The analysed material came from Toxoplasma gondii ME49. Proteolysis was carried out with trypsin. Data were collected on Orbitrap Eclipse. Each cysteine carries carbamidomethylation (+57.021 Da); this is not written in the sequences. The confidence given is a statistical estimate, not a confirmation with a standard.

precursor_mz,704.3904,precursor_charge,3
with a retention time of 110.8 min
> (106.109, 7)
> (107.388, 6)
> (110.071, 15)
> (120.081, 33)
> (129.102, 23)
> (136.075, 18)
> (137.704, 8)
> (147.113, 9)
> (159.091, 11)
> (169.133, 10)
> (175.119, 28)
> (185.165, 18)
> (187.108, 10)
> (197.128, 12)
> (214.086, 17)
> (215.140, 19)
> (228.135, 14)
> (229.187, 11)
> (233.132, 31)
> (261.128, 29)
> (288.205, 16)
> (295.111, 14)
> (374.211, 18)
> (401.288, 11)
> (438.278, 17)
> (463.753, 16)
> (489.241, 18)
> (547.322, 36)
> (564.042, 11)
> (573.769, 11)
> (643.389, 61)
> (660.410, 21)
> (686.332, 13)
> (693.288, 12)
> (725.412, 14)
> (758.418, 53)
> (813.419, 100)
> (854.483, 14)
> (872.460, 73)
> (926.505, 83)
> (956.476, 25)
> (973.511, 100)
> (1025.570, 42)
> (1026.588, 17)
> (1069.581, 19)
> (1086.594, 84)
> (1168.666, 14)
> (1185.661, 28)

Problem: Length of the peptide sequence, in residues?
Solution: The peptide is 20 residues long.

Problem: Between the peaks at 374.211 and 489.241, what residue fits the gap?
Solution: The two peaks differ by 115.030; this matches aspartate (D), residue mass 115.027.

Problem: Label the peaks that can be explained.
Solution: 175.119 is y1 | 197.128 is b2-CH4SO | 215.140 is LT internal | 228.135 is LGG internal | 233.132 is a2 | 261.128 is b2 | 288.205 is y2 | 374.211 is b3 | 401.288 is y3 | 489.241 is b4 | 643.389 is y6 | 758.418 is y7 | 813.419 is b8 | 872.460 is y8 | 926.505 is b9 | 956.476 is y9-NH3 | 973.511 is y9 | 1025.570 is b10 | 1086.594 is y10 | 1185.661 is y11

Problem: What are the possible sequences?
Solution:
* M(+15.99)LLDPLGGIVLTNDGNAILR | high

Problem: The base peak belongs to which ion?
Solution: m/z 813.419: b8, the first 8 residues (MLLDPLGG), charge 1+.